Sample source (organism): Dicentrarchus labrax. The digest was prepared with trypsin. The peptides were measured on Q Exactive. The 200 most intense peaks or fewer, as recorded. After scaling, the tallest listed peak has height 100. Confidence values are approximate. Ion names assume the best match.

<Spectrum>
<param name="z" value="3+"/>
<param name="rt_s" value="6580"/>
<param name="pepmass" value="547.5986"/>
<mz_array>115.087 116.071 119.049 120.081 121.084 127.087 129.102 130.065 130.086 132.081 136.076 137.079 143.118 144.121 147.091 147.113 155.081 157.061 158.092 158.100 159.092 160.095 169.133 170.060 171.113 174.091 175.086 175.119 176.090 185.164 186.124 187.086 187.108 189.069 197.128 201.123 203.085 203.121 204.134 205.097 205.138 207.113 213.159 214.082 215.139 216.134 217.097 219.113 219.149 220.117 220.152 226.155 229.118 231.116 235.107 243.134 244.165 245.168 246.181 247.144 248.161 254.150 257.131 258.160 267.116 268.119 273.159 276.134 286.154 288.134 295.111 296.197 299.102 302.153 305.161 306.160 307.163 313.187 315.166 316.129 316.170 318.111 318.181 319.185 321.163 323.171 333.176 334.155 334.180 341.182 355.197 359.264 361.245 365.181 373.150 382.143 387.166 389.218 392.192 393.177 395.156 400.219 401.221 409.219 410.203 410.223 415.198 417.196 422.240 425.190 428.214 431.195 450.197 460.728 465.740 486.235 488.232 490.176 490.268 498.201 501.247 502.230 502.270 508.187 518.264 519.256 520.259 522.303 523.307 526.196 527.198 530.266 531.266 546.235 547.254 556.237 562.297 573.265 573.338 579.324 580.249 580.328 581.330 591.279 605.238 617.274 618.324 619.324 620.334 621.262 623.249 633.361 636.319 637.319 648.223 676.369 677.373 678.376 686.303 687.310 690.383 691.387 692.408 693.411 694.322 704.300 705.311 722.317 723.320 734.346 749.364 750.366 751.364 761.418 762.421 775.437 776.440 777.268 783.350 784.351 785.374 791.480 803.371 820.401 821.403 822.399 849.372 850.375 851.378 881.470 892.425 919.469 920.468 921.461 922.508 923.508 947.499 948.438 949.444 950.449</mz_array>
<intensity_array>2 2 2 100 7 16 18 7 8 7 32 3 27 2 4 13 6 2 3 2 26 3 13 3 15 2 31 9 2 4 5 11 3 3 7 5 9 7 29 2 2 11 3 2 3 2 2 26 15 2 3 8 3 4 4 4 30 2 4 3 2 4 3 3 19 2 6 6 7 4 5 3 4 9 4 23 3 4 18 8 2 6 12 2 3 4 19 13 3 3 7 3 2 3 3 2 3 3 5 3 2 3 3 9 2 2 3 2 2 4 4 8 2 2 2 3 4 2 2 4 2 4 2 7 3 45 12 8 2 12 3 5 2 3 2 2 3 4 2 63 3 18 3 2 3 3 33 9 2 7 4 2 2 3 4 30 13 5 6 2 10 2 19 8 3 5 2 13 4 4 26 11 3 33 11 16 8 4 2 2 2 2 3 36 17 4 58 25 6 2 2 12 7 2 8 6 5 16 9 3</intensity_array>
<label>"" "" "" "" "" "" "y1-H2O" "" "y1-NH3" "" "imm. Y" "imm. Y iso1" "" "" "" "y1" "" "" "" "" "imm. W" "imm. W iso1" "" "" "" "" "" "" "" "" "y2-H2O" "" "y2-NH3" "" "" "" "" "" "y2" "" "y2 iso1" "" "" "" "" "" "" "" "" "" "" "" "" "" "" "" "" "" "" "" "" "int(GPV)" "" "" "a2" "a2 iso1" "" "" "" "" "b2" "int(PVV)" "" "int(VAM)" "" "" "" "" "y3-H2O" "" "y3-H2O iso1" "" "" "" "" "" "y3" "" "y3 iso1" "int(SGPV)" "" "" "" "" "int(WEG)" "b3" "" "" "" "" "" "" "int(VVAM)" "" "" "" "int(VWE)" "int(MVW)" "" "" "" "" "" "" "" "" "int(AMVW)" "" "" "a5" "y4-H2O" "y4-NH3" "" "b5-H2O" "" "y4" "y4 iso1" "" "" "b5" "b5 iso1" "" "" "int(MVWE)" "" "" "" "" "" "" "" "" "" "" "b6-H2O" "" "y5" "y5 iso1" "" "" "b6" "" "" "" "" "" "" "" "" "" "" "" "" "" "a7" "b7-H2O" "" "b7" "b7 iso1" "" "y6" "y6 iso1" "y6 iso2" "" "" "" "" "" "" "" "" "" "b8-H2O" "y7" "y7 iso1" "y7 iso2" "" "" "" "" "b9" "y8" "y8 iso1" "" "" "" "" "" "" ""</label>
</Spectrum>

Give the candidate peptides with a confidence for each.
  YMSSGPVVAMVWEGK (99%)

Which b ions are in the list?
b2, b3, b5, b6, b7 and b9.